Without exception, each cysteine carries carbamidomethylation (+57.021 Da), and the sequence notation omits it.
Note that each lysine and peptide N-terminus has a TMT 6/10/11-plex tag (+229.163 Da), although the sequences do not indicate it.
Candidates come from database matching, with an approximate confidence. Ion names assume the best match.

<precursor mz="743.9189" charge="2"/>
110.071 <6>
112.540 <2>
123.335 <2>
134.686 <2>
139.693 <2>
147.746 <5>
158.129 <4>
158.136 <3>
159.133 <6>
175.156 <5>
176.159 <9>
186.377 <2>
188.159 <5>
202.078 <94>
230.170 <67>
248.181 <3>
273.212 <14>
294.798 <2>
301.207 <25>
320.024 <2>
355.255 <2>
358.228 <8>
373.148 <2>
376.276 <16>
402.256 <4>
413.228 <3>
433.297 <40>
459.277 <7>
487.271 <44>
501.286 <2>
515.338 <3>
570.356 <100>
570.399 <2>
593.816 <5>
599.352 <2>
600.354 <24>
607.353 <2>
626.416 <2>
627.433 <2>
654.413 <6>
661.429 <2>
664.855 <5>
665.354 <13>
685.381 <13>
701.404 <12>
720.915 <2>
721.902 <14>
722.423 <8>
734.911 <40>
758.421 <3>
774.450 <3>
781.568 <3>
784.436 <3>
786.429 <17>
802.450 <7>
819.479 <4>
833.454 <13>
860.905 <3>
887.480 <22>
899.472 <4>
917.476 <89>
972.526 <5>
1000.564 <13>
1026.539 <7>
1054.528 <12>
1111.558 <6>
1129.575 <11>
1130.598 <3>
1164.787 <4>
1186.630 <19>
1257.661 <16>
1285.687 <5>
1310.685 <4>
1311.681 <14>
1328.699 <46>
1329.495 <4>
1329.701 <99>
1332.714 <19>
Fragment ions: 376.276 (y1 +K) | 433.297 (y2 +G) | 570.356 (y3 +H) | 685.381 (y4 +D) | 786.429 (y5 +T) | 887.480 (y6 +T) | 1000.564 (y7 +I) | 1186.630 (y9 +GE) | 593.816 (y9++) | 301.207 (b1 +A) | 358.228 (b2 +G) | 487.271 (b3 +E) | 600.354 (b4 +I) | 701.404 (b5 +T) | 802.450 (b6 +T) | 917.476 (b7 +D) | 1054.528 (b8 +H) | 1111.558 (b9 +G) | 784.436 (b6-H2O) | 899.472 (b7-H2O) | 273.212 (a1) | 459.277 (a3) | 774.450 (a6) | 1026.539 (a8) | 734.911 (precursor-H2O++) | 110.071 (immonium H) | 230.170 (whole tag)
Likeliest peptide: AGEITTDHGK (65%); alternatively AGELTTDHGK (35%)
Measured neutral mass: 1485.823 Da

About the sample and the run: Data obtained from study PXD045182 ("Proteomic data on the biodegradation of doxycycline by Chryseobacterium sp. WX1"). Sample species: Chryseobacterium sp. P567. The sample: strain: WX1; material: cells; time: 24 h; medium: doxycycline degradation medium. Proteolytic enzyme: trypsin. The instrument in this experiment was Orbitrap Exploris 480; ions were fragmented by HCD.